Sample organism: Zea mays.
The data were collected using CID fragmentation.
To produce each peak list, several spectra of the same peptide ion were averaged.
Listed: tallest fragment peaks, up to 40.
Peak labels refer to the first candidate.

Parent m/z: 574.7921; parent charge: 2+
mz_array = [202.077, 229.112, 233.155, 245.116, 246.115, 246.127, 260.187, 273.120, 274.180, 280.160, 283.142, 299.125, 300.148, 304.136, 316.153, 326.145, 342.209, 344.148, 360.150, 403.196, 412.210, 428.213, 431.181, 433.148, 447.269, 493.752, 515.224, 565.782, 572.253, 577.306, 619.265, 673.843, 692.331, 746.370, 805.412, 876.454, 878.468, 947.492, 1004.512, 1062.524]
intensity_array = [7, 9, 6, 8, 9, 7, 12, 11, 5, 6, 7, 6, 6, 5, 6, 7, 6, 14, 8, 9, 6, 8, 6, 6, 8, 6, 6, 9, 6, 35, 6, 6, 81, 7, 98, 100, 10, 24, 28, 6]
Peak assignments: y(2) +IK at 260.187, y(4) +MW at 577.306, y(5) +D at 692.331, y(6) +I at 805.412, y(6) 2+ at 403.196, y(7) +A at 876.454, y(8) +A at 947.492, y(9) +G at 1004.512, b(3) +SGG at 202.077, b(4) +A at 273.120, b(5) +A at 344.148, b(7) +ID at 572.253, y(9)-H2O 2+ at 493.752, b(5)-H2O at 326.145, a(4) at 245.116, a(5) at 316.153, precursor-H2O 2+ at 565.782, internal ID at 229.112, internal AID at 300.148, internal IDM at 360.150, internal AIDM at 431.181, internal DMW at 433.148
Proposed peptide: SGGAAIDMWIK (prob. 0.99)
Modified residues: none
Calculated mass: 1147.5696 Da
Bonds covered: 7 of 10